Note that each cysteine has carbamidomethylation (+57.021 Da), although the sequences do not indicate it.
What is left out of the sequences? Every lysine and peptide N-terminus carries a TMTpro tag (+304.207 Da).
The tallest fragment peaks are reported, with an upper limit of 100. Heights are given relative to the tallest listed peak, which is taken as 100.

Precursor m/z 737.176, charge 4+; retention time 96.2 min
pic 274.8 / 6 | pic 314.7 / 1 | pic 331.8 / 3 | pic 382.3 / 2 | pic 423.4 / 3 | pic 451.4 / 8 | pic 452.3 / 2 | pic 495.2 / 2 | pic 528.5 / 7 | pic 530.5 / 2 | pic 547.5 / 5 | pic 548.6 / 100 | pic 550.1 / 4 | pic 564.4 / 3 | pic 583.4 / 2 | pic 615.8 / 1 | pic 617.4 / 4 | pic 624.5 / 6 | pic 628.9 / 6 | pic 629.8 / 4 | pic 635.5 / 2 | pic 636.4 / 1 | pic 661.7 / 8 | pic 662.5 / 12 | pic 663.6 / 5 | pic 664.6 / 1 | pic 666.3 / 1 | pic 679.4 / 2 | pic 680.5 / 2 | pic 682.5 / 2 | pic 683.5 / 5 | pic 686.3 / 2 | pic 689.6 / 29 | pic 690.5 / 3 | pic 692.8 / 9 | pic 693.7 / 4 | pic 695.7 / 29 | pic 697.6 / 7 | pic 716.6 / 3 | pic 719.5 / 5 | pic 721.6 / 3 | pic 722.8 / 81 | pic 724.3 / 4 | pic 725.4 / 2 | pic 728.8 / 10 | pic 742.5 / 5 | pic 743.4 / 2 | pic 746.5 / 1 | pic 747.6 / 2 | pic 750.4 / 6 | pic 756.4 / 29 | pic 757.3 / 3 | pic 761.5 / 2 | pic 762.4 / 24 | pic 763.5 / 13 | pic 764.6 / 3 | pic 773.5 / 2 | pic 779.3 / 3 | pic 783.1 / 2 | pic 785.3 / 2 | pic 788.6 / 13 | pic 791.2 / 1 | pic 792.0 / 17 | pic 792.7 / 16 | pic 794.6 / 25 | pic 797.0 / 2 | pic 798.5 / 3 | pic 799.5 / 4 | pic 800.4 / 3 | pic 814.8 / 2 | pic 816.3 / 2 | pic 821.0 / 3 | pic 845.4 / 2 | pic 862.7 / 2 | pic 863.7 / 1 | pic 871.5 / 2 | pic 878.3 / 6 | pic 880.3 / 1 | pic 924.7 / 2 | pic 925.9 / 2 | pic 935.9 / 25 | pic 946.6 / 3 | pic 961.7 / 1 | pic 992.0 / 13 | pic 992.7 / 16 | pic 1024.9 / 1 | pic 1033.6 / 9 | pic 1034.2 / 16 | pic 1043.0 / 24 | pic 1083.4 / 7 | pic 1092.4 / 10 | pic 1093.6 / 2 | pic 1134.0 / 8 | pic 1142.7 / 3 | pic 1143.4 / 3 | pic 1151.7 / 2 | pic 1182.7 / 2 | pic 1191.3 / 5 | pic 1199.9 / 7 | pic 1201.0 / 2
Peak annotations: 451.4 (y1 +K); 750.4 (y4 +SLV); 992.7 (y6 +LE); 821.0 (y9^2 +KTD); 662.5 (y12^3 +EVD); 1043.0 (y13^2 +T); 1143.4 (y15^2 +TV); 547.5 (b2 +EL); 762.4 (b4 +NT); 1034.2 (b13^2 or y13-18^2); 452.3 (y1 isotope); 763.5 (b4 isotope)
Ranking:
* ELNTVTEVDKTDLESLVK (prob. 95%)
Molecular formula: C111[13C]21H224N24[15N]6O43; Calculated monoisotopic mass: 2944.6790 Da; Share of listed intensity explained: 17%; Backbone bonds with an ion: 9 of 17; Neutral mass: 2944.675 Da; Order taken from the database: E1-L2, E7-D9, K10-D12, L13-E14, S15-V17

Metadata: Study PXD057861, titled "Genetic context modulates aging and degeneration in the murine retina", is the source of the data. The sample was prepared from Mus musculus. Sample conditions: material: retina; mixed conditions: nine mouse strains at 4, 12 and 18 months, both sexes, plus pooled carrier channel. Proteolysis: trypsin. Spectra were recorded on Orbitrap Eclipse using CID fragmentation. Expect fragment mass errors of up to 0.5 m/z.